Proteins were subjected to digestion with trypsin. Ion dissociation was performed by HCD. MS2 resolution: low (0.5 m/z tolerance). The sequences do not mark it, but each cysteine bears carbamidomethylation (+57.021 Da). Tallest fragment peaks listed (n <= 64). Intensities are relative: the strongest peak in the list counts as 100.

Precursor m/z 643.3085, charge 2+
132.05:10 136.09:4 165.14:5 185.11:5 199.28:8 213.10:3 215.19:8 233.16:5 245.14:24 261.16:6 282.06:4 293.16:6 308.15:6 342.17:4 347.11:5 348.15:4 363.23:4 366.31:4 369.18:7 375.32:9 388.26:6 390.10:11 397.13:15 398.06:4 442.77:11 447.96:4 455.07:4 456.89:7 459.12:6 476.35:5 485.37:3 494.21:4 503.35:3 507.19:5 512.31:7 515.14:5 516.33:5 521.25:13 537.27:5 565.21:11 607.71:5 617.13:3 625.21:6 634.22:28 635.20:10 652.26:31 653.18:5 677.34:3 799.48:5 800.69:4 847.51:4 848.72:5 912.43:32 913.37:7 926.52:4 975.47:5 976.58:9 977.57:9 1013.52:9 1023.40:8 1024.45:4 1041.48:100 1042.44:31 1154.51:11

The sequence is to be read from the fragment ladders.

Precursor record: m/z 643.3085 | charge 2+ | neutral mass 1284.602 Da.

y-ion series, C-terminus onward, starting at 19.018 (water plus a proton):
y1 132.05: +113.03 = L/I
y2 245.14: +113.09 = L/I
y4 537.27: +292.13 = a gap, perhaps E + Y
Step from the last y ion to MH+: 748.34 = residues not identified by this step

b series from the N-terminal end, starting value H+ (1.007):
b(n) 397.13: +396.12 = residues not identified by this step
b(n) 494.21: +97.08 = P
b(n) 565.21: +71.00 = A
b(n) 652.26: +87.05 = S
b(n) 912.43: +260.17 = a gap, perhaps E + M, or F + L/I, or L/I + M(+15.99), or P + Y
b(n) 1041.48: +129.05 = E
b(n) 1154.51: +113.03 = L/I
Final b -> MH+ less water: 113.09 = L/I

From b 652.26, y 537.27 and the neutral mass: 97.09 = P
From b 912.43, y 537.27 and the neutral mass: 163.08 = Y

These steps get as far as [gap 396.12]PASPYELL, leaving the gaps open. Mass does not tell L from I, so L stands for either.

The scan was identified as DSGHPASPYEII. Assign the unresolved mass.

The gap of 396.12 is DSGH, calculated 396.139.
Peptide mass: 1284.599 Da (calculated).

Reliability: 99%
Ions assigned:
- 132.05: y1
- 245.14: y2
- 537.27: y4
- 397.13: b4
- 494.21: b5
- 565.21: b6
- 652.26: b7
- 375.32: b8++
- 912.43: b9
- 1041.48: b10
- 521.25: b10++
- 1154.51: b11
- 185.11: b2-H2O
- 1023.40: b10-H2O
- 369.18: a4
- 136.09: imm(Y)
- 398.06: b4 13C
- 653.18: b7 13C
- 913.37: b9 13C
- 1024.45: b10-H2O 13C
- 1042.44: b10 13C